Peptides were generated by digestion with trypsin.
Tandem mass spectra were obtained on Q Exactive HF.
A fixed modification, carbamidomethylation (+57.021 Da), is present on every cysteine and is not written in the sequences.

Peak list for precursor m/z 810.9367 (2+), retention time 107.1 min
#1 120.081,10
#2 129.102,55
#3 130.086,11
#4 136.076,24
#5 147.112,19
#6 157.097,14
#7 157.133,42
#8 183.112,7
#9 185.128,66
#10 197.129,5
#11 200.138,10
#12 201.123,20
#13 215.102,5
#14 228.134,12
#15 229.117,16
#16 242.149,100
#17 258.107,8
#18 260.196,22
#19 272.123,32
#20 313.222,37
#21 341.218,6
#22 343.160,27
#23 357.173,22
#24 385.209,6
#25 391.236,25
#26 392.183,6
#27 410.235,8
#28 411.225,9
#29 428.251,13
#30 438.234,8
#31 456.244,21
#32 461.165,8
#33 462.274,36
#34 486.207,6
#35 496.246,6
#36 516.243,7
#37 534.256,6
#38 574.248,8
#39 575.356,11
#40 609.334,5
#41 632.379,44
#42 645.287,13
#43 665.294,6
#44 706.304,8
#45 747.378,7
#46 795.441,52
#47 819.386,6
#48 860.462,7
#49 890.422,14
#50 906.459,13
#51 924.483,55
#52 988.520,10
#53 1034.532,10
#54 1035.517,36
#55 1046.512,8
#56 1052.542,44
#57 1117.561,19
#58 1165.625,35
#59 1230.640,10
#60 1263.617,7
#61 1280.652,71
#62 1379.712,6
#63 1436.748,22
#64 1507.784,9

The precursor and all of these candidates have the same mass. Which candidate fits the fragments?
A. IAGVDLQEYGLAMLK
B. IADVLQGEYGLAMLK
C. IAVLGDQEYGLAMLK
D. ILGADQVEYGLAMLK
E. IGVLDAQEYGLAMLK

The answer is IAGVDLQEYGLAMLK, option A. b and y ion matches: 20 for A, 13 for B, 14 for C, 11 for D and 12 for E.

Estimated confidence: secure
Ion assignments:
129.102	y1-H2O
130.086	y1-NH3
136.076	imm. Y
147.112	y1
157.097	int(GV)
157.133	a2
185.128	b2
201.123	int(DL-CO)
215.102	int(VD)
228.134	int(AGV)
229.117	int(DL)
242.149	b3
258.107	int(QE)
260.196	y2
272.123	int(GVD)
313.222	a4
341.218	b4
343.160	int(AGVD)
357.173	int(DLQ)
385.209	int(GVDL)
391.236	y3
428.251	a5
438.234	b5-H2O
456.244	b5
462.274	y4
534.256	int(LQEY)
575.356	y5
632.379	y6
795.441	y7
924.483	y8
1034.532	y9-H2O
1035.517	y9-NH3
1046.512	b10
1052.542	y9
1165.625	y10
1230.640	b12
1263.617	y11-NH3
1280.652	y11
1379.712	y12
1436.748	y13
1507.784	y14